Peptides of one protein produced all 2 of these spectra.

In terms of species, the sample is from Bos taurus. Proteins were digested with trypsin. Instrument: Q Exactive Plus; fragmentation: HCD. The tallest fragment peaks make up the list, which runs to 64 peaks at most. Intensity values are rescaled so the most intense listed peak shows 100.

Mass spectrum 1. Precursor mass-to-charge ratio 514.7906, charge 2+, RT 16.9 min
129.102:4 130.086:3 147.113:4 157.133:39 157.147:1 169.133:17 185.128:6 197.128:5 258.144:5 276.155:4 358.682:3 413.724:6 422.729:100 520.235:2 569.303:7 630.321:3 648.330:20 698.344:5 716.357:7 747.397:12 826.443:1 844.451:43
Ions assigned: 129.10 = y1-H2O | 130.09 = y1-NH3 | 147.11 = y1 | 157.13 = a2 | 169.13 = internal PV-CO | 185.13 = b2 | 197.13 = internal PV | 258.14 = y2-H2O | 276.16 = y2 | 413.72 = y7-H2O 2+ | 422.73 = y7 2+ | 569.30 = internal PVSRE | 630.32 = y5-H2O | 648.33 = y5 | 698.34 = internal PVSREE | 747.40 = y6 | 826.44 = y7-H2O | 844.45 = y7
Potential peptides:
* AIPVSREEK (prob. 99%)

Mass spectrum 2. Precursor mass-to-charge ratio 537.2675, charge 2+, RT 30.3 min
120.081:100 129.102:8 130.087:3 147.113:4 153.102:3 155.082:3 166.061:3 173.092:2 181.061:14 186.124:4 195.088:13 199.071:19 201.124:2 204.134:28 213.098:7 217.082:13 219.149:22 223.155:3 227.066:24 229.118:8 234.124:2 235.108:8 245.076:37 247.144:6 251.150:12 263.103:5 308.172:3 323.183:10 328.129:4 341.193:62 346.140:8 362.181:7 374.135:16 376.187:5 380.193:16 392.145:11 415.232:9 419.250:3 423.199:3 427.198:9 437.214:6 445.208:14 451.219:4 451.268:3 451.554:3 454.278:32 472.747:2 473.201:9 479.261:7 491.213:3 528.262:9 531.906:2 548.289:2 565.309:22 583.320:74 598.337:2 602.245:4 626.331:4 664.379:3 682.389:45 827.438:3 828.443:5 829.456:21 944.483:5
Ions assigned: 120.08 = imm. F | 129.10 = y1-H2O | 130.09 = y1-NH3 | 147.11 = y1 | 186.12 = y2-H2O | 195.09 = internal HG | 201.12 = internal VE-CO | 204.13 = y2 | 217.08 = a2 | 219.15 = internal FV-CO | 223.16 = internal IH-CO | 227.07 = b2-H2O | 229.12 = internal VE | 235.11 = internal DF-CO | 245.08 = b2 | 247.14 = internal FV | 251.15 = internal IH | 263.10 = internal DF | 308.17 = internal IHG | 323.18 = y3-H2O | 341.19 = y3 | 362.18 = internal EIH-H2O | 374.14 = b3-H2O | 376.19 = internal FVE | 380.19 = internal EIH | 392.15 = b3 | 415.23 = y7 2+ | 437.21 = internal EIHG | 454.28 = y4 | 472.75 = y8 2+ | 473.20 = b4-H2O | 479.26 = internal VEIH | 491.21 = b4 | 528.26 = p-H2O 2+ | 565.31 = y5-H2O | 583.32 = y5 | 602.25 = b5-H2O | 664.38 = y6-H2O | 682.39 = y6 | 829.46 = y7 | 944.48 = y8
Potential peptides:
* EDFVEIHGK (prob. 99%)

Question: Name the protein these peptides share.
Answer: Alpha-crystallin A chain (CRYAA, P02470).

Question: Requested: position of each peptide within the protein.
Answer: EDFVEIHGK (91-99), AIPVSREEK (158-166).

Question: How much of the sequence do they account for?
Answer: 18 of 173 residues covered (10%).